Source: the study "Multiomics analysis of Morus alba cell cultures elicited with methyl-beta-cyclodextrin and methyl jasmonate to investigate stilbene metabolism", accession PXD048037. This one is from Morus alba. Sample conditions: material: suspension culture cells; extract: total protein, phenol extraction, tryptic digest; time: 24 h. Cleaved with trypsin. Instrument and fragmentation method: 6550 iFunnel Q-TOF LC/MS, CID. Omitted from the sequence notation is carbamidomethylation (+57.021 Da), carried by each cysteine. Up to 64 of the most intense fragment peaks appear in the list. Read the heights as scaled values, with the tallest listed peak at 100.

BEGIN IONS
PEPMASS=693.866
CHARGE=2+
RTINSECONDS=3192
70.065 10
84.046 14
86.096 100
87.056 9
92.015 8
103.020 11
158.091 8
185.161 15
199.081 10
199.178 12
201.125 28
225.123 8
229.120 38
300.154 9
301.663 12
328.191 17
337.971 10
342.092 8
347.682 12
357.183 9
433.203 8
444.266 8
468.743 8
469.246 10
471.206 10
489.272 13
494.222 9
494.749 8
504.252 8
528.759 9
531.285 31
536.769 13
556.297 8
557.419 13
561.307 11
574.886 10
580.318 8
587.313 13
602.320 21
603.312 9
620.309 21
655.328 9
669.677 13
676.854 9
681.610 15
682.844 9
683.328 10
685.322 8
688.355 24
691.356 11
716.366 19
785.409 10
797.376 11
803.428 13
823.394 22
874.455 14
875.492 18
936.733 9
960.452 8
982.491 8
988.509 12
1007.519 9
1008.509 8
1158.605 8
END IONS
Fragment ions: immonium L/I (86.10) | immonium N (87.06) | y1-NH3 (158.09) | a2 (201.13) | b2 (229.12) | internal EVA (300.15) | b3 (328.19) | y9++ (494.75) | b7 (655.33) | y7-H2O (785.41) | y7 (803.43) | y8 (874.46) | y9 (988.51) | y11 (1158.61)
Putative IDs:
1. VEVANAAIESLDR	99%
Chemical formula: C58H99N17O22 | Theoretical neutral mass: 1385.7151 Da | Backbone bonds with an ion: 6 of 12 | Neutral mass: 1385.717 Da